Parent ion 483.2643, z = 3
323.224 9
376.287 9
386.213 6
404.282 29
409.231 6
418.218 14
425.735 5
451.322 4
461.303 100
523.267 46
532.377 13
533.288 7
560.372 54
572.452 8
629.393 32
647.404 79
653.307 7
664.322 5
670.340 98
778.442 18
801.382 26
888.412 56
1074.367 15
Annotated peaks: 376.287 [a1], 404.282 [b1], 409.231 [y3], 418.218 [int(FNR)], 461.303 [b2], 523.267 [y4], 532.377 [a3], 560.372 [b3], 629.393 [b4-H2O], 647.404 [b4], 653.307 [y5-NH3], 670.340 [y5], 778.442 [b5], 801.382 [y6], 888.412 [y7]
Best match: (+304.21)-VGVSMFNRPH - 99%
Modifications: a TMTpro tag on the N-terminus; Elemental formula: C58[13C]7H103N17[15N]2O16S; Monoisotopic mass: 1446.7726 Da; Precursor error: -1.1 ppm; Backbone bonds with an ion: 7 of 9; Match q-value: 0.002; From protein: Transmembrane protein 14C (TMEM14C, Q9P0S9); Protein's organism: Homo sapiens; Observed mass: 1446.771 Da; Residues the ladder does not order: R8-H10

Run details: Sample from Homo sapiens. Recorded for this sample: run type: fraction series; extract: whole proteome (no phospho-enrichment); tmt channels: vehicle (DMSO) or ALK inhibitor (AL1), monoculture or coculture with fibroblasts, 4 replicates each; fraction: 21. Protein digestion was performed with trypsin. The spectra were recorded on Q Exactive.